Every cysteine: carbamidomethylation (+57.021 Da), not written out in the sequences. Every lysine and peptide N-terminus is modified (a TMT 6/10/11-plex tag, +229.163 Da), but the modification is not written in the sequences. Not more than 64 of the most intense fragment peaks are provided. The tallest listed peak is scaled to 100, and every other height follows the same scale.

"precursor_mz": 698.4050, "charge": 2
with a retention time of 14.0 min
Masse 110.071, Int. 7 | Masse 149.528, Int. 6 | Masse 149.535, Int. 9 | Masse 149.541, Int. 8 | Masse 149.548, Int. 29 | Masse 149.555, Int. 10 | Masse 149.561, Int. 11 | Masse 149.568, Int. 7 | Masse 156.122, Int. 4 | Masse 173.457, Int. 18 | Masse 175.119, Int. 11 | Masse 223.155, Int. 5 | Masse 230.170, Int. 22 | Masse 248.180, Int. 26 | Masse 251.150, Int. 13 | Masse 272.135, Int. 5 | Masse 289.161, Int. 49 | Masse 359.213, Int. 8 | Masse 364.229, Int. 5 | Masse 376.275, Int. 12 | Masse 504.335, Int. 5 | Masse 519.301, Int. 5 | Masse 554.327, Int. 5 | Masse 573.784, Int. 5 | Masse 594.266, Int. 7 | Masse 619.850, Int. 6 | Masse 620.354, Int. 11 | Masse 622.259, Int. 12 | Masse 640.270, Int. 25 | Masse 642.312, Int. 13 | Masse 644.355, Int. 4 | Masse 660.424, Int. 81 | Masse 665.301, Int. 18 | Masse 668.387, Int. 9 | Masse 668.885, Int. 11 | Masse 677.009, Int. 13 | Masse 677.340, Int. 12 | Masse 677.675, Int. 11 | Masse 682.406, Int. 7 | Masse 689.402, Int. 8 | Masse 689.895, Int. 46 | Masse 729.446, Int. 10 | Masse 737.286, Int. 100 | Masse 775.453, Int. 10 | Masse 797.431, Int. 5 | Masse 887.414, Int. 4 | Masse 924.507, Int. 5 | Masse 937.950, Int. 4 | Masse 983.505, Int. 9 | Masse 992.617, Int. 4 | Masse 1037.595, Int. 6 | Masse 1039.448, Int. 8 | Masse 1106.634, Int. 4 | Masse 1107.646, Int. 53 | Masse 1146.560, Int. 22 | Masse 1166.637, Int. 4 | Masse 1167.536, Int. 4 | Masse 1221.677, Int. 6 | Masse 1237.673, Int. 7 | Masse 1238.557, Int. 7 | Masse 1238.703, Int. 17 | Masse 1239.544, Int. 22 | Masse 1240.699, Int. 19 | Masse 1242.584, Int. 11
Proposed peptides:
#1 EIYKDNR - 0.95
Chemical formula: C56[13C]8H104N14[15N]2O18; Error: +2.2 ppm; Backbone bonds with an ion: 5 of 6; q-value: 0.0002; Protein match: Voltage-dependent calcium channel subunit alpha-2/delta-2 (CACNA2D2, Q9NY47); Organism: Homo sapiens; Neutral mass: 1394.795 Da; Residues the ladder does not order: Y3-K4
Peaks accounted for: 175.119 is y1 | 230.170 is whole tag | 272.135 is y2-NH3 | 289.161 is y2 | 359.213 is b1 | 519.301 is y6++ | 554.327 is b5++ | 689.402 is precursor-H2O++ | 689.895 is precursor-NH3++ | 924.507 is y5 | 992.617 is b4 | 1037.595 is y6 | 1107.646 is b5 | 1221.677 is b6

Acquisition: Taxonomy: Homo sapiens. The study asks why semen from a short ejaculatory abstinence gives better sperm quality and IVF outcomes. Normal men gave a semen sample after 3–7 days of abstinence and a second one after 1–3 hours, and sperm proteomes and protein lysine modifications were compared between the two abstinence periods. Protease used: trypsin. The spectra come from Orbitrap Fusion, and fragmentation was by HCD.